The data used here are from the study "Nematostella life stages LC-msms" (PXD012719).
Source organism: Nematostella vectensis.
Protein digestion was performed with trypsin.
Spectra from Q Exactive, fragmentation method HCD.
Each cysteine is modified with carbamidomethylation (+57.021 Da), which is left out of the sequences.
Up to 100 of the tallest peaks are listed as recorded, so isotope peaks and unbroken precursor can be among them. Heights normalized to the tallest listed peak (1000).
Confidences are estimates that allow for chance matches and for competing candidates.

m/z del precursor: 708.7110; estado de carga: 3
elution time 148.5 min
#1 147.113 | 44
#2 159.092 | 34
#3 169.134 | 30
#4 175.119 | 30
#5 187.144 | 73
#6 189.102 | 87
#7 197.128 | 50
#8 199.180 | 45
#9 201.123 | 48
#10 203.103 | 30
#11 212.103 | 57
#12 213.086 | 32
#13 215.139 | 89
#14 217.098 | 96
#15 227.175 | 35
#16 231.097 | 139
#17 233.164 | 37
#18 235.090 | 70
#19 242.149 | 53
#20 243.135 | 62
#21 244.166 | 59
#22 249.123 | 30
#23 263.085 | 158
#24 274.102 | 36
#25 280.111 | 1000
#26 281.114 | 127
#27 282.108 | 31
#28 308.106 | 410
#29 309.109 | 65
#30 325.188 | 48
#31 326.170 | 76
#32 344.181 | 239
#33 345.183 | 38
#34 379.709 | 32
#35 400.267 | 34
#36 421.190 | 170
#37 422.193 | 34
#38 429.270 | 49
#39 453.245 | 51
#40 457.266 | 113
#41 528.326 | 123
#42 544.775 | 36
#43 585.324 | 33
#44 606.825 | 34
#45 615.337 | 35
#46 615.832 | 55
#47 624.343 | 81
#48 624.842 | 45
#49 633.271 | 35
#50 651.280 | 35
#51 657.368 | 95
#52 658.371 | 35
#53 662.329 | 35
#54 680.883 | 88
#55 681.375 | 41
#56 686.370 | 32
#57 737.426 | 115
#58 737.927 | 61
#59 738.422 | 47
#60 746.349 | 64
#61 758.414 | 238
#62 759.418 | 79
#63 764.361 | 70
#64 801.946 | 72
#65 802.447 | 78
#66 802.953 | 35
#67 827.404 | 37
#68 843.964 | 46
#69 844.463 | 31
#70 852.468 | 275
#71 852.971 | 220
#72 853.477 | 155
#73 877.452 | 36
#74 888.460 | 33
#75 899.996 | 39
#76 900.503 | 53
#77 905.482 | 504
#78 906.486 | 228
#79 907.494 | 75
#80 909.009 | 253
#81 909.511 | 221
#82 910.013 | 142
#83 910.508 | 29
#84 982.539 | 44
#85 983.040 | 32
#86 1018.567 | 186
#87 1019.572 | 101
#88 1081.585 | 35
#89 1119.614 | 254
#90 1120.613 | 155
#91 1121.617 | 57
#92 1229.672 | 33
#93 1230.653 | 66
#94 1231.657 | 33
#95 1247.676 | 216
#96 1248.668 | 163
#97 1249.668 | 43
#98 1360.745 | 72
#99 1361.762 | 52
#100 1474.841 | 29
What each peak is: [(147.113, "y1"), (244.166, "y2"), (400.267, "y3"), (528.326, "y4"), (657.368, "y5"), (758.414, "y6"), (379.709, "y6^2"), (905.482, "y7"), (453.245, "y7^2"), (1018.567, "y8"), (1119.614, "y9"), (1247.676, "y10"), (624.343, "y10^2"), (1360.745, "y11"), (680.883, "y11^2"), (737.426, "y12^2"), (801.946, "y13^2"), (852.468, "y14^2"), (909.009, "y15^2"), (982.539, "y16^2"), (308.106, "b2"), (421.190, "b3"), (651.280, "b5"), (764.361, "b6"), (877.452, "b7"), (888.460, "y7-NH3"), (1229.672, "y10-H2O"), (1230.653, "y10-NH3"), (615.337, "y10-H2O^2"), (615.832, "y10-NH3^2"), (843.964, "y14-NH3^2"), (899.996, "y15-H2O^2"), (900.503, "y15-NH3^2"), (633.271, "b5-H2O"), (746.349, "b6-H2O"), (280.111, "a2"), (187.144, "internal-LT-CO"), (197.128, "internal-LT-H2O"), (199.180, "internal-LI-CO"), (203.103, "internal-TE-CO"), (213.086, "internal-TE-H2O"), (215.139, "internal-LT"), (227.175, "internal-LI"), (231.097, "internal-TE"), (242.149, "internal-IQ"), (243.135, "internal-EL"), (249.123, "internal-FT"), (326.170, "internal-LTE-H2O"), (344.181, "internal-LTE"), (457.266, "internal-LTEL"), (281.114, "a2+i"), (309.109, "b2+i"), (345.183, "internal-LTE+i"), (422.193, "b3+i"), (624.842, "y10^2+i"), (658.371, "y5+i"), (737.927, "y12^2+i"), (738.422, "y12^2+2i"), (759.418, "y6+i"), (802.447, "y13^2+i"), (802.953, "y13^2+2i"), (844.463, "y14-NH3^2+i"), (852.971, "y14^2+i"), (853.477, "y14^2+2i"), (906.486, "y7+i"), (907.494, "y7+2i"), (909.511, "y15^2+i"), (910.013, "y15^2+2i"), (910.508, "y15^2+3i"), (983.040, "y16^2+i"), (1019.572, "y8+i"), (1120.613, "y9+i"), (1121.617, "y9+2i"), (1231.657, "y10-NH3+i"), (1248.668, "y10+i"), (1249.668, "y10+2i")]
Plausible peptides: {"CFLTELIQTIFTEQRPK": "99%"}
Monoisotopic mass: 2123.1085 Da | Mass error: +1.3 ppm | Share of listed intensity explained: 88% | Protein: Vitellogenin (NEMVEDRAFT_v1g205229, A7S177) | Position in protein: 423-439 | Order not shown by the fragments: none